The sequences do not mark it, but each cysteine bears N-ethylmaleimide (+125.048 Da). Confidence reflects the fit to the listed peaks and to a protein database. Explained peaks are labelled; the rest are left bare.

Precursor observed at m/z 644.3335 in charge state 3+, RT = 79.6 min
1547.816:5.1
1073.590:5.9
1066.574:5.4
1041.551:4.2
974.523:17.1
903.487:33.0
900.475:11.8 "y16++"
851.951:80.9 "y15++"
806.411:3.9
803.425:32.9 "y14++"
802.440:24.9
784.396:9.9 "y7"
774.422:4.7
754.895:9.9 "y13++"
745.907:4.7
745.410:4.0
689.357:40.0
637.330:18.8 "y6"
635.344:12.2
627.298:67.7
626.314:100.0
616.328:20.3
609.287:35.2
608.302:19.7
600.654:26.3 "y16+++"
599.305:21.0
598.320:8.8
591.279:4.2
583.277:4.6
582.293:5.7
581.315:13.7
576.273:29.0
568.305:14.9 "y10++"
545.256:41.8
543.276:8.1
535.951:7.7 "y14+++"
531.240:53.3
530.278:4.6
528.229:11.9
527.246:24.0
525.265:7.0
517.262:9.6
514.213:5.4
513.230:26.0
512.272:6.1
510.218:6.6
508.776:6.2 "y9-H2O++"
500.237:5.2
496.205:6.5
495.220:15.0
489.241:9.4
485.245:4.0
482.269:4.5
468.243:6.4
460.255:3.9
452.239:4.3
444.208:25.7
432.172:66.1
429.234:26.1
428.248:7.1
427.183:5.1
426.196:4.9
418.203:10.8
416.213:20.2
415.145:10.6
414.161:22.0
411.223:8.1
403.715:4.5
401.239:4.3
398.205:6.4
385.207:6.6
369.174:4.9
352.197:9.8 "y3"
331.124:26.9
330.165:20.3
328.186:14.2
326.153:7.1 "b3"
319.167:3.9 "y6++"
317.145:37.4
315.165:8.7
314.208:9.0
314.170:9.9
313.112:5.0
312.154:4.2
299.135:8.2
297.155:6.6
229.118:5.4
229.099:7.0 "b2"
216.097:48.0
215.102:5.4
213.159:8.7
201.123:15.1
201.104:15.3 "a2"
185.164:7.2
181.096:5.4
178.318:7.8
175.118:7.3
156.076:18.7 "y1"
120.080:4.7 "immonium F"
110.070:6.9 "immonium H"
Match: MPPPPYLTHLFPSTPVH (very high)
Calculated mass: 1929.9811 Da
Mass error: -1.3 ppm
Matched intensity: 19%
Backbone bonds with an ion: 9 of 16
Neutral mass: 1929.979 Da

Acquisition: The study's record names Yarrowia lipolytica and Rhodotorula toruloides. Sample conditions: strain: IFO0880; material: cells; method: label-free data-dependent acquisition, Orbitrap Fusion Lumos. Protease used: trypsin. Fragmented by HCD.